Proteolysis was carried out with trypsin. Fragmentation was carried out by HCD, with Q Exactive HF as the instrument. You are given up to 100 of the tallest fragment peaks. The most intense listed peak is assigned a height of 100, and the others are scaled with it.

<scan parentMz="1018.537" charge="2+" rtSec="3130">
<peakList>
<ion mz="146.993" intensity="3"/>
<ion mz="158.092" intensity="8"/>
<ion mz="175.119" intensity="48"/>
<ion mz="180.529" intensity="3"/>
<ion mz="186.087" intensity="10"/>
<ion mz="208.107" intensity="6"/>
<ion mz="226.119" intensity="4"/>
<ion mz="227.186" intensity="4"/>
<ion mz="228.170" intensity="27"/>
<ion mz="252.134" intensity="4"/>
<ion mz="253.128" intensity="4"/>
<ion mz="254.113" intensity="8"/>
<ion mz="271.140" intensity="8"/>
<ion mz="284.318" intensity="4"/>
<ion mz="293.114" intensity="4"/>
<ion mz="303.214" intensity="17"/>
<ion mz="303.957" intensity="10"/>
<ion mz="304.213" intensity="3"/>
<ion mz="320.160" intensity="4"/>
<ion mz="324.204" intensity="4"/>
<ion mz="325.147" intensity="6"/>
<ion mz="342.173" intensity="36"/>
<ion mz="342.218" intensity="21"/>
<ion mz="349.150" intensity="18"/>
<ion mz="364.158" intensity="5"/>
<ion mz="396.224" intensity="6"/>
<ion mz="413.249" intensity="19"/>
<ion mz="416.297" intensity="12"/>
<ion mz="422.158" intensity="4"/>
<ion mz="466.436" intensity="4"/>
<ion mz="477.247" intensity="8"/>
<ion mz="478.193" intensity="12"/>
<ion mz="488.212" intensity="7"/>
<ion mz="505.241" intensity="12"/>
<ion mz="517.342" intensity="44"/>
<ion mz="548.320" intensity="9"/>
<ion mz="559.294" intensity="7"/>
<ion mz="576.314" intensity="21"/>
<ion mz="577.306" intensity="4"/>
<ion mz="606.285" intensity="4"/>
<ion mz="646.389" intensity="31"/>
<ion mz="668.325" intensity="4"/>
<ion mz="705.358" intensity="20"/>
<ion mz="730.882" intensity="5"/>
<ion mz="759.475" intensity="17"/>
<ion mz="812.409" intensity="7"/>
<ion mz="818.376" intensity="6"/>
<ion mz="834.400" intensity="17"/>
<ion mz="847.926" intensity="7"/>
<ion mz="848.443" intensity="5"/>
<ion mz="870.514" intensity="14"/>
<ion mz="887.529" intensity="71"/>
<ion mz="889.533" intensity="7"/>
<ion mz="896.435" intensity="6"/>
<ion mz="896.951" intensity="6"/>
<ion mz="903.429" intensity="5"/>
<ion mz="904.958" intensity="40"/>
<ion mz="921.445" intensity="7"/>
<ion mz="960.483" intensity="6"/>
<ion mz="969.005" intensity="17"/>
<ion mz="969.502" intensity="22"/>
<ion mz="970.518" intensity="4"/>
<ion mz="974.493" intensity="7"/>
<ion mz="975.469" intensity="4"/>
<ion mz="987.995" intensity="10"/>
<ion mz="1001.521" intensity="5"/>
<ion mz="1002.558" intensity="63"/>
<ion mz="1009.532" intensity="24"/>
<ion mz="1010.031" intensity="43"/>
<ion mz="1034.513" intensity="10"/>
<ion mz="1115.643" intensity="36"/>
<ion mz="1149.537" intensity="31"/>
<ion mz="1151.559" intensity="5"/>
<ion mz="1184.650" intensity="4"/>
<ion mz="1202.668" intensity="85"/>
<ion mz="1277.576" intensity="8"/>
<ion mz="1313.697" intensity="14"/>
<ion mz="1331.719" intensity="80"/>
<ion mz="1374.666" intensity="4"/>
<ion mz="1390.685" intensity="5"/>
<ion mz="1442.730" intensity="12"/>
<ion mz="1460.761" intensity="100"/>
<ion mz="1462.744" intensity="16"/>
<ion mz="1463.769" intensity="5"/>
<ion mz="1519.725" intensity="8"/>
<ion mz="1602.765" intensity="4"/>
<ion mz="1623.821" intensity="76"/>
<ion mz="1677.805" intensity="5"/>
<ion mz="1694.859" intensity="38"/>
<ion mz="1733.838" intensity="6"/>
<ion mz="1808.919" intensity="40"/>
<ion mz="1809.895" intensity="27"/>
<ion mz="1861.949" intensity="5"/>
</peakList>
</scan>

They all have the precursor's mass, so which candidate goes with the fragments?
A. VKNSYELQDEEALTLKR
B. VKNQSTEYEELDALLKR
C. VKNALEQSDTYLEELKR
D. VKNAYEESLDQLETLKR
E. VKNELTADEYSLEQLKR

Final answer: D, VKNAYEESLDQLETLKR. Tally of matched b and y ions: 14 for A, 12 for B, 15 for C, 32 for D and 12 for E.

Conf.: high, 99%
Identified fragments: 158.092: y1-NH3, 175.119: y1, 186.087: NA internal, 228.170: b2, 293.114: YE internal, 303.214: y2, 324.204: b3-H2O, 342.218: b3, 349.150: NAY internal, 396.224: b4-NH3, 413.249: b4, 416.297: y3, 422.158: YEE internal, 477.247: KNAY internal, 478.193: NAYE internal, 517.342: y4, 548.320: a5, 559.294: b5-NH3, 576.314: b5, 646.389: y5, 705.358: b6, 730.882: y12^2+, 759.475: y6, 812.409: y13^2+, 834.400: b7, 847.926: y14^2+, 870.514: y7-NH3, 887.529: y7, 896.435: y15-NH3^2+, 903.429: b8-H2O, 904.958: y15^2+, 960.483: y16-NH3^2+, 969.005: y16^2+, 969.502: y16^2+ M+1, 1002.558: y8, 1009.532: prec-H2O^2+, 1010.031: prec-NH3^2+, 1034.513: b9, 1115.643: y9, 1149.537: b10, 1184.650: y10-H2O, 1202.668: y10, 1313.697: y11-H2O, 1331.719: y11, 1390.685: b12, 1442.730: y12-H2O, 1460.761: y12, 1519.725: b13, 1602.765: b14-H2O, 1623.821: y13, 1694.859: y14, 1733.838: b15, 1808.919: y15, 1861.949: b16